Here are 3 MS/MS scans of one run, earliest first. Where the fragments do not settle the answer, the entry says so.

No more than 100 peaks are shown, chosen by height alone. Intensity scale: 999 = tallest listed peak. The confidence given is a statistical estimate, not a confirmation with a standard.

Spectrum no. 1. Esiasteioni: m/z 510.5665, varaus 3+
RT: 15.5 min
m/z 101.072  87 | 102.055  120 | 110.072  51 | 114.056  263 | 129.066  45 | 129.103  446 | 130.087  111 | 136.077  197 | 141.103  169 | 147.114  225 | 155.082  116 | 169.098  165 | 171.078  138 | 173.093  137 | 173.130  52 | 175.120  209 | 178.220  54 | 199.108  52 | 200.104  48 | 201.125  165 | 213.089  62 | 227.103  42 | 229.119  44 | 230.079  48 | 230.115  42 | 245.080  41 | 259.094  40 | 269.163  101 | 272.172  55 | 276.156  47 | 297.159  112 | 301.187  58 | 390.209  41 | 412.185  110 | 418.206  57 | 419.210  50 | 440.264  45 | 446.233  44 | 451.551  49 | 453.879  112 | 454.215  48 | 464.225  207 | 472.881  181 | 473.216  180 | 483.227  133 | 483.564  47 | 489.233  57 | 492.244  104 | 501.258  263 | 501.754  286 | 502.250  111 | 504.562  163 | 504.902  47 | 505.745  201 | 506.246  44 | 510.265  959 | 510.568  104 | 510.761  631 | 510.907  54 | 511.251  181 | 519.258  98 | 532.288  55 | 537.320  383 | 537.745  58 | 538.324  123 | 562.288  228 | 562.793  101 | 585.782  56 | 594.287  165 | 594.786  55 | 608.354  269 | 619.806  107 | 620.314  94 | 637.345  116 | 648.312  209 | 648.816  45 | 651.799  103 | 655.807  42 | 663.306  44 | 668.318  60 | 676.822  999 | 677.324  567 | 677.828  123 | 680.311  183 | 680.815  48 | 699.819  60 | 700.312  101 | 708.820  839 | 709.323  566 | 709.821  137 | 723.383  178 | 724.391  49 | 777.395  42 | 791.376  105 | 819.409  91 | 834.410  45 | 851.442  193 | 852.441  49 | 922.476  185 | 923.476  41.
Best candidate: QPDPRPSGAGAC[Carbamidomethyl]C[Carbamidomethyl]R via the M+1 peak - 0.50
Identified fragments: [(101.072, "a1+"), (175.120, "y1+"), (418.206, "b8++"), (504.562, "prec-NH3+++"), (504.902, "prec-NH3+++ M+1"), (537.745, "y10-NH3++"), (585.782, "y11-H2O++"), (594.287, "b5+")]

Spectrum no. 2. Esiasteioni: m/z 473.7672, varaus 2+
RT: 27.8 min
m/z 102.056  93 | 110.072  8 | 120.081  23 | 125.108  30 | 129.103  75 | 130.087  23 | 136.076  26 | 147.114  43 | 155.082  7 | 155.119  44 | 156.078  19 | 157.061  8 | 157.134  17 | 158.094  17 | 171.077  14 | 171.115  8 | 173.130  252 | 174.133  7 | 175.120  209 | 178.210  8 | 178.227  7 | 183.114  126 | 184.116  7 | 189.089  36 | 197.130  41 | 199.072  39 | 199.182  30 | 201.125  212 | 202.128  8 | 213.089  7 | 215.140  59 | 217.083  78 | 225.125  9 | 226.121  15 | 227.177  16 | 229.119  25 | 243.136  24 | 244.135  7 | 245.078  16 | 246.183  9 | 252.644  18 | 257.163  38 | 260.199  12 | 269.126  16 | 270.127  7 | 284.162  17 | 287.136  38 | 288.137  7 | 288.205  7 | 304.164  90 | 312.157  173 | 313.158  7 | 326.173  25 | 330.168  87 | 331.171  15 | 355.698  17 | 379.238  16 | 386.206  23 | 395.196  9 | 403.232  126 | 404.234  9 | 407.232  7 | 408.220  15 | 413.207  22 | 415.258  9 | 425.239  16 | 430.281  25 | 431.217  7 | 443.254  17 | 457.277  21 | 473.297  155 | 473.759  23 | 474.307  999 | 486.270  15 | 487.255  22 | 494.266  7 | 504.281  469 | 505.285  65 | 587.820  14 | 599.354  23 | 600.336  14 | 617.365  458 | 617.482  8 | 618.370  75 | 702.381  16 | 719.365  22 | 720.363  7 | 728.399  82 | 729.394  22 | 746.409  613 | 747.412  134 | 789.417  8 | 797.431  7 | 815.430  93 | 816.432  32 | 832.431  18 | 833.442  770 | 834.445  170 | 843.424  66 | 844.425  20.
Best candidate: LSELTVER - 0.99
Identified fragments: [(102.056, "E immonium"), (158.094, "y1-NH3+"), (173.130, "a2+"), (174.133, "a2+ M+1"), (175.120, "y1+"), (183.114, "b2-H2O+"), (184.116, "b2-H2O+ M+1"), (189.089, "int. SE-CO"), (197.130, "int. LT-H2O"), (199.072, "int. SE-H2O"), (201.125, "b2+"), (202.128, "b2+ M+1"), (215.140, "int. LT"), (217.083, "int. SE"), (225.125, "int. EL-H2O"), (229.119, "int. VE"), (243.136, "int. EL"), (244.135, "int. EL M+1"), (252.644, "y4++"), (287.136, "y2-NH3+"), (288.137, "y2-NH3+ M+1"), (304.164, "y2+"), (312.157, "b3-H2O+"), (313.158, "b3-H2O+ M+1"), (330.168, "b3+"), (331.171, "b3+ M+1"), (386.206, "y3-NH3+"), (403.232, "y3+"), (404.234, "y3+ M+1"), (408.220, "y7-H2O++"), (415.258, "a4+"), (425.239, "b4-H2O+"), (431.217, "int. SELT"), (443.254, "b4+"), (486.270, "y4-H2O+"), (487.255, "y4-NH3+"), (504.281, "y4+"), (505.285, "y4+ M+1"), (599.354, "y5-H2O+"), (600.336, "y5-NH3+"), (617.365, "y5+"), (618.370, "y5+ M+1"), (728.399, "y6-H2O+"), (729.394, "y6-H2O+ M+1"), (746.409, "y6+"), (747.412, "y6+ M+1"), (815.430, "y7-H2O+"), (816.432, "y7-H2O+ M+1"), (833.442, "y7+"), (834.445, "y7+ M+1")]

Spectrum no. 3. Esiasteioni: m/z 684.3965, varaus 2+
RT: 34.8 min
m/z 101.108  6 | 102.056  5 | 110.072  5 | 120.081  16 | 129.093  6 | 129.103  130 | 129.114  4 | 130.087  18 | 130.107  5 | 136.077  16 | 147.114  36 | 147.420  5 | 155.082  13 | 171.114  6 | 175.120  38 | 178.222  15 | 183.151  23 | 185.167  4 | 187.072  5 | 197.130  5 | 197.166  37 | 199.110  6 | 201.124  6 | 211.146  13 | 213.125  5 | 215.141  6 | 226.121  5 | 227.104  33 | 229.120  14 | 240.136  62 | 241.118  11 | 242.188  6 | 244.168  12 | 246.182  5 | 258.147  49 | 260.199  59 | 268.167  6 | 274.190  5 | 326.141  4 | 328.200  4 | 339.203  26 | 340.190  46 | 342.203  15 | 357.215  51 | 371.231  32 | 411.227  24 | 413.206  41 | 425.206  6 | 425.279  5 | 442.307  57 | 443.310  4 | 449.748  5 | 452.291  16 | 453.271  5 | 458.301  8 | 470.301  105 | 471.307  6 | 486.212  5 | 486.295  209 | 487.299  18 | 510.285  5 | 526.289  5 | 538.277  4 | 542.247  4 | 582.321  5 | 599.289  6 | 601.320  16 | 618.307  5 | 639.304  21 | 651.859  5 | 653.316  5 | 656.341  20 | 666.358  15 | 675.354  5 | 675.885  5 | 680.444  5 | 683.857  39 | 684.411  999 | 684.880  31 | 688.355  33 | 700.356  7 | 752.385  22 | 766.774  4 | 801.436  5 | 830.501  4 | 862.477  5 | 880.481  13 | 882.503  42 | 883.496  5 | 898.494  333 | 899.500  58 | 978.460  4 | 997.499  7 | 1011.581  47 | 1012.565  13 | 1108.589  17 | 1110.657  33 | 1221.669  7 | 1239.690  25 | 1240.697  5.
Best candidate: KEVIPISDPELK - 0.99
Identified fragments: [(101.108, "a1+"), (102.056, "E immonium"), (129.103, "y1-H2O+"), (130.087, "y1-NH3+"), (130.107, "y1-H2O+ M+1"), (147.114, "y1+"), (183.151, "int. IP-CO"), (199.110, "int. PE-CO"), (201.124, "int. IS"), (211.146, "int. IP"), (227.104, "int. PE"), (229.120, "int. EV"), (240.136, "b2-H2O+"), (241.118, "b2-NH3+"), (242.188, "y2-H2O+"), (258.147, "b2+"), (260.199, "y2+"), (339.203, "b3-H2O+"), (340.190, "b3-NH3+"), (342.203, "int. EVI"), (357.215, "b3+"), (371.231, "y3-H2O+"), (413.206, "int. PISD"), (442.307, "a4+"), (443.310, "a4+ M+1"), (449.748, "y8++"), (452.291, "b4-H2O+"), (453.271, "b4-NH3+"), (470.301, "b4+"), (471.307, "b4+ M+1"), (486.295, "y4+"), (487.299, "y4+ M+1"), (601.320, "y5+"), (639.304, "int. PISDPE"), (675.885, "prec-NH3++"), (680.444, "b6+"), (688.355, "y6+"), (801.436, "y7+"), (880.481, "y8-H2O+"), (882.503, "b8+"), (883.496, "b8+ M+1"), (898.494, "y8+"), (899.500, "y8+ M+1"), (1011.581, "y9+"), (1108.589, "b10+"), (1110.657, "y10+"), (1221.669, "b11+"), (1239.690, "y11+"), (1240.697, "y11+ M+1")]

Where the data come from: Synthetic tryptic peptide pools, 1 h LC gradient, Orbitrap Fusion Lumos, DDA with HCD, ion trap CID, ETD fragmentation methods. Sample conditions: run type: standard; material: synthetic tryptic peptide pool. Fragmentation mode: HCD. Sample: chemically synthesised peptides.